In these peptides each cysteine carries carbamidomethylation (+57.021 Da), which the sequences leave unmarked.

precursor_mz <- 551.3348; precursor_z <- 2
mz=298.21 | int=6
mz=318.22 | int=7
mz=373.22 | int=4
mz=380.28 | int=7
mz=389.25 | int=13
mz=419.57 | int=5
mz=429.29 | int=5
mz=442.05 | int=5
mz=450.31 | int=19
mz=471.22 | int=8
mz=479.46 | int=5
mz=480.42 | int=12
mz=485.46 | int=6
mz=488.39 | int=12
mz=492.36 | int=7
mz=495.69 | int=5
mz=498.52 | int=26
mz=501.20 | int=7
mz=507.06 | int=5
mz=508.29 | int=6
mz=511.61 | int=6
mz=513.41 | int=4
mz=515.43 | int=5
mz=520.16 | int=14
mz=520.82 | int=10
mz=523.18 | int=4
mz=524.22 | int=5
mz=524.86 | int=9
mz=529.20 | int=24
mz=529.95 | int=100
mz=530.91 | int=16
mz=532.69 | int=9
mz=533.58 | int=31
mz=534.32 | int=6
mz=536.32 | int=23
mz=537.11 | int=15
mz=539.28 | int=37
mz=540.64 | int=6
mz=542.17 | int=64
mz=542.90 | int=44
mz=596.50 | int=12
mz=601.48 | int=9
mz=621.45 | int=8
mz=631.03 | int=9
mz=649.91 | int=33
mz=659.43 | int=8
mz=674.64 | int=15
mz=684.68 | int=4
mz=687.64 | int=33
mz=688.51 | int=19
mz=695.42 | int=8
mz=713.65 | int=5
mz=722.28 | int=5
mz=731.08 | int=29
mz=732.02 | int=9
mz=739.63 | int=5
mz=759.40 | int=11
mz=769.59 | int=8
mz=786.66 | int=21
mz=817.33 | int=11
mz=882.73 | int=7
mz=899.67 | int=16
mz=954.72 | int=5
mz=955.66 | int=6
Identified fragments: precursor-H2O^2 = 542.17 | y7 = 786.66 | y8^2 = 450.31 | y8 = 899.67 | y3 = 389.25 | b6-H2O = 596.50 | y4 = 488.39 | y5 = 601.48 | b7-H2O = 695.42 | y7-NH3 = 769.59 | y2 = 318.22 | b9 = 955.66 | b3-H2O = 298.21 | b7 = 713.65 | b4 = 373.22
Putative IDs:
1) TTIGQLVAK(+43.01)K - 90%
PTMs: carbamylation on K9
Molecular formula: C48H88N14O15
Monoisotopic mass: 1100.6554 Da
Precursor error: -0.3 ppm
Cleavages seen: 8 of 9
Protein: Shikimate kinase (aroK, P37944)
Observed mass: 1100.655 Da

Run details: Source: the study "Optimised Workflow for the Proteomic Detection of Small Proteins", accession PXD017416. Sample: Bacillus subtilis subsp. subtilis str. 168. Recorded for this sample: strain: 168 trp+; material: cells; extract: Lys-C digest; method: LTQ Orbitrap Elite, CID. The technique used to fragment the peptides was CID. The fragment scans are low resolution (about ±0.5 m/z).